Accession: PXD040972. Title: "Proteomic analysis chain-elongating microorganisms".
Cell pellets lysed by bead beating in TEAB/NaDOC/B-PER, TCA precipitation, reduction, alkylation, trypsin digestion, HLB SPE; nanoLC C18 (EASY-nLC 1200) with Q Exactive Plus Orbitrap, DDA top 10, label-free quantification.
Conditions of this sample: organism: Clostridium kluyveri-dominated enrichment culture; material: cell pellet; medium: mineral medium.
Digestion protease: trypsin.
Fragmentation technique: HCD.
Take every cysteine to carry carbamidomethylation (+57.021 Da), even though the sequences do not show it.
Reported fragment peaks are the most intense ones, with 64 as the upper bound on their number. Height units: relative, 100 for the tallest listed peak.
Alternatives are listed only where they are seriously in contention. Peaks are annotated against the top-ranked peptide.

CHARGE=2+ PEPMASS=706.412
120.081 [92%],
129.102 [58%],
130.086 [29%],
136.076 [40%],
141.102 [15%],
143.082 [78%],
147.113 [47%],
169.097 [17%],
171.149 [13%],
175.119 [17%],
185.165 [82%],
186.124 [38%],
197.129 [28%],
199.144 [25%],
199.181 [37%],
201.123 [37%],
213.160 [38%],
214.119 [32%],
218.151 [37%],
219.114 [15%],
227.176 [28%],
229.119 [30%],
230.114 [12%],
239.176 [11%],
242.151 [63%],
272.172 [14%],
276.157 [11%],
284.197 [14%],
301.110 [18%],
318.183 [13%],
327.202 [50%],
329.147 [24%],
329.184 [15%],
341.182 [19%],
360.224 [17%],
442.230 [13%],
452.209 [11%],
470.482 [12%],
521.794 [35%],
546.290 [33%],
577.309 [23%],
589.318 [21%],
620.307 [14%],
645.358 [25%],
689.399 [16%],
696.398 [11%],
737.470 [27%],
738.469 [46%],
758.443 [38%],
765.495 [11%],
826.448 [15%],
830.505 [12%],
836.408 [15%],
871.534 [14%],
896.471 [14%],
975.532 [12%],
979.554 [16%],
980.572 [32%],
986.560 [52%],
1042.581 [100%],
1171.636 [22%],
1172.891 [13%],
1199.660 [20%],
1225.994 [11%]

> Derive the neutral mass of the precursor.
Computed: 1410.809 Da. Method: (m/z − 1.00728) × 2.

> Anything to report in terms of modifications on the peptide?
None to report.

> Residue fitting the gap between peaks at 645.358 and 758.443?
The difference is 113.085, which corresponds to leucine or isoleucine (L/I), residue mass 113.084.

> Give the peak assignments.
147.113 y(1) +K, 360.224 y(3) +NV, 546.290 y(5) +GE, 645.358 y(6) +V, 758.443 y(7) +L, 871.534 y(8) +I, 986.560 y(9) +D, 1199.660 y(11) +NV, 213.160 b(2) +LV, 327.202 b(3) +N, 129.102 y(1)-H2O, 130.086 y(1)-NH3, 185.165 a(2), 329.147 int NVD, 442.230 int NVDI

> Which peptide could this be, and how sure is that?
1. LVNVDILVGENVK: 99%

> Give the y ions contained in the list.
y1, y3, y5, y6, y7, y8, y9 and y11.